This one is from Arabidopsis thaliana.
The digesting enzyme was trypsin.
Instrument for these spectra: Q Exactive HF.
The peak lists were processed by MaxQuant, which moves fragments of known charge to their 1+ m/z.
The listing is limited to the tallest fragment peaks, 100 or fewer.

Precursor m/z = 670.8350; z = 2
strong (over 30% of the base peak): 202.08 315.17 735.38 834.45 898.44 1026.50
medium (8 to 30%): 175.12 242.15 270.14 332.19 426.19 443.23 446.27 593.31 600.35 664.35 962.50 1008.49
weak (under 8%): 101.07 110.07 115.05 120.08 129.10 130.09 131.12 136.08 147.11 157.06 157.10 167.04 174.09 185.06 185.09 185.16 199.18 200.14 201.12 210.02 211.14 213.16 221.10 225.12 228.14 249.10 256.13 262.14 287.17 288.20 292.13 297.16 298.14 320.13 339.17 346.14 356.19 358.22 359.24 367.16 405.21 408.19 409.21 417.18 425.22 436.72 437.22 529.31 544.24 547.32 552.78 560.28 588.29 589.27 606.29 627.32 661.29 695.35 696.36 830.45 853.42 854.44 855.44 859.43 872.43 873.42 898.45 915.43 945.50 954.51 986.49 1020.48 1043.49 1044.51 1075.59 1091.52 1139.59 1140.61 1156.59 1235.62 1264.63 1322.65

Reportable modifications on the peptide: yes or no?
Yes, the peptide bears oxidation on M8.

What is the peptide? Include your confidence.
SNLQYAAM(ox)SALR
Confidence: near certain
Close rivals: none

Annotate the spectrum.
- immonium Q, 101.07
- immonium Y, 136.08
- a_2, 174.09
- y_1, 175.12
- b_2-NH3, 185.06
- internal-NL-CO, 200.14
- b_2, 202.08
- internal-NL, 228.14
- internal-LQ, 242.15
- a_3, 287.17
- y_2, 288.20
- internal-QY, 292.13
- b_3-H2O, 297.16
- b_3-NH3, 298.14
- b_3, 315.17
- internal-NLQ, 356.19
- y_3, 359.24
- internal-LQY, 405.21
- b_4-H2O, 425.22
- b_4-NH3, 426.19
- b_4, 443.23
- y_4, 446.27
- y_5-CH4SO, 529.31
- b_5-NH3, 589.27
- y_5, 593.31
- y_6-CH4SO, 600.35
- b_5, 606.29
- y_11^2, 627.32
- y_6, 664.35
- y_7, 735.38
- y_8-CH4SO, 834.45
- y_8, 898.44
- y_9-CH4SO, 962.50
- y_9-H2O, 1008.49
- y_9, 1026.50
- y_10-CH4SO, 1075.59
- y_10, 1139.59
- y_11-H2O, 1235.62